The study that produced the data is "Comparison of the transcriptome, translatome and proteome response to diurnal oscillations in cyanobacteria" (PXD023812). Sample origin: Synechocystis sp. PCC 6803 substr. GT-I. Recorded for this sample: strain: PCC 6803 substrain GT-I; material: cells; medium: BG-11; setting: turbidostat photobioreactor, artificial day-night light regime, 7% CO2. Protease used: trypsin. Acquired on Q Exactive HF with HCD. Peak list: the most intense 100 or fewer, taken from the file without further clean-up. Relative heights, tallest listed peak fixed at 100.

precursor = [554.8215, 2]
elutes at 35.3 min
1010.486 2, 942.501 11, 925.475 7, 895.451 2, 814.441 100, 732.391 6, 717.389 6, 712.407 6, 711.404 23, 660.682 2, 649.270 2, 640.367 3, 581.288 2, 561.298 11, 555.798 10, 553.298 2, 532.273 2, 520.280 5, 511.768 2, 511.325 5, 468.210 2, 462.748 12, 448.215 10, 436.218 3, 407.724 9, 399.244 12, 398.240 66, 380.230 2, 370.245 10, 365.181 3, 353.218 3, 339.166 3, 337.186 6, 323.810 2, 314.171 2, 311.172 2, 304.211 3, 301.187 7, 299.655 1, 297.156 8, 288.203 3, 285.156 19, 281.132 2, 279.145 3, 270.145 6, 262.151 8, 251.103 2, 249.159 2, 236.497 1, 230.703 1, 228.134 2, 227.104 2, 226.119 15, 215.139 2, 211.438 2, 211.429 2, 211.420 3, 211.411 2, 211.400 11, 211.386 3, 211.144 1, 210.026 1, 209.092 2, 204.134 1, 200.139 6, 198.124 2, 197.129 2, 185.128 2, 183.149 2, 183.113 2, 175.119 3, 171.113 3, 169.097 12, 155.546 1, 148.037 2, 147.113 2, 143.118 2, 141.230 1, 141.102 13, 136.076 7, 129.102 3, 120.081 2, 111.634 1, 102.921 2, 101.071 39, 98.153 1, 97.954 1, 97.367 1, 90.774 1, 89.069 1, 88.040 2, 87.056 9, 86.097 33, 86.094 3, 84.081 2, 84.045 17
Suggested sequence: LGNIAEIPPGK
Posterior probability: 0.99
Precursor mass error: -0.3 ppm | Bonds covered: 9 of 10 | Protein: Slr1273 protein (slr1273, P74185) | Measured neutral mass: 1107.628 Da | Order taken from the database: L1-G2
Ion assignments:
- 147.113: y1
- 204.134: y2
- 301.187: y3
- 511.325: y5
- 640.367: y6
- 171.113: b2
- 285.156: b3
- 398.240: b4
- 711.404: b7
- 129.102: y1-18
- 380.230: b4-18
- 581.288: b6-17
- 143.118: a2
- 370.245: a4
- 314.171: internal IAE
- 84.045: immonium E-18
- 84.081: immonium K-17
- 86.097: immonium L/I
- 87.056: immonium N
- 399.244: b4 isotope
- 712.407: b7 isotope